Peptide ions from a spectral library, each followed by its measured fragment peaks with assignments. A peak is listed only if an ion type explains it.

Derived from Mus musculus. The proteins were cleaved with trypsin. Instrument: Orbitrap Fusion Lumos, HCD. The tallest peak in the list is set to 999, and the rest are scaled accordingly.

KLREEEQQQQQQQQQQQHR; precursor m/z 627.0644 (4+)
312.177|402 "y2"
468.231|537 "y7-NH3^2"
521.274|648 "b8^2"
568.297|858 "y4"
574.268|459 "y13^3"
576.787|513 "b9-NH3^2"
585.301|516 "b9^2"
660.310|479 "y15^3"
696.354|691 "y5"
824.406|999 "y6"
952.467|622 "y7"
Estimated probability: 99%

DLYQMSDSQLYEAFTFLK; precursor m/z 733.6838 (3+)
201.123|999 "a2"
229.118|431 "b2"
260.198|284 "y2"
364.150|204 "YEA internal"
392.182|172 "b3"
407.266|305 "y3"
508.314|395 "y4"
520.244|225 "b4"
651.282|313 "b5"
655.384|331 "y5"
726.419|767 "y6"
837.456|166 "y7-H2O"
855.463|804 "y7"
1018.523|867 "y8"
Estimated probability: 99%